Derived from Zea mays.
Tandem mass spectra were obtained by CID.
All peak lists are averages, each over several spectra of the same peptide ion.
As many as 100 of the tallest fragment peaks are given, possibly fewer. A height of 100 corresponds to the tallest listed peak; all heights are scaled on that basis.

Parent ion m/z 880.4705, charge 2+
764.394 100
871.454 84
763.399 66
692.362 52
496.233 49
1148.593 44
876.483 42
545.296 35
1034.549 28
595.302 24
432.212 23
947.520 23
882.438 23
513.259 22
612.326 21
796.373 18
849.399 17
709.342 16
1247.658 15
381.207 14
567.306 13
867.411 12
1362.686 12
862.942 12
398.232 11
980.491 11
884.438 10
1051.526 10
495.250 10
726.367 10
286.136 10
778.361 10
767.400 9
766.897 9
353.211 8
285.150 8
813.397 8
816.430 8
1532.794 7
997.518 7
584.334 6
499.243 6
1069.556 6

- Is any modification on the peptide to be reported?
  The answer is no.

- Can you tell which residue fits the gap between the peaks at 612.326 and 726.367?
  They sit 114.041 apart, and that matches asparagine (N) (residue mass 114.043).

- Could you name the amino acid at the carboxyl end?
  Arginine, written R.

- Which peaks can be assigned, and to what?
  871.454 -> prec-H2O 2+; 763.399 -> y_6; 692.362 -> y_5; 496.233 -> b_5-NH3; 1148.593 -> y_10; 876.483 -> y_7; 545.296 -> y_4; 1034.549 -> y_9; 595.302 -> b_6-NH3; 432.212 -> y_3; 947.520 -> y_8; 513.259 -> b_5; 612.326 -> b_6; 796.373 -> b_8-NH3; 709.342 -> b_7-NH3; 1247.658 -> y_11; 381.207 -> b_4-NH3; 867.411 -> b_9-NH3; 1362.686 -> y_12; 398.232 -> b_4; 980.491 -> b_10-NH3; 884.438 -> b_9; 1051.526 -> b_11-NH3; 495.250 -> b_5-H2O; 726.367 -> b_7; 286.136 -> int(GLD); 767.400 -> y_14 2+ isotope; 766.897 -> y_14 2+; 285.150 -> b_3; 813.397 -> b_8; 816.430 -> y_15 2+; 1532.794 -> y_14; 997.518 -> b_10; 584.334 -> a_6

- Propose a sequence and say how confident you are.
  QVGLDVNSALAFLQER
Reliability: secure

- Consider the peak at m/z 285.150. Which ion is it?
  That peak, m/z 285.150, is b_3: the first 3 residues (QVG), charge 1+.